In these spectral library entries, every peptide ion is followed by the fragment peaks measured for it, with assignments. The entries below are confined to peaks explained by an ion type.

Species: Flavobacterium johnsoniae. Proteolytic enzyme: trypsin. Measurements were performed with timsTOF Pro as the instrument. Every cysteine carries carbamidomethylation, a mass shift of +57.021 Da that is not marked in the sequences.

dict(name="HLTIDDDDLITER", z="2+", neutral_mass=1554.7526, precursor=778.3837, productMz=[223.152, 251.148, 334.188, 352.201, 580.312, 631.373, 769.381, 792.365, 1091.494, 1305.620, 1418.699, 1555.758], y=[3, 9, 1, 2, 2, 2, 8, 1, 2, 11, 4, 100], assignment=["a2", "b2", "b3-H2O", "b3", "b5", "y5", "precursor-H2O++", "b7-H2O", "y9", "y11", "y12", "precursor"])
How sure: near certain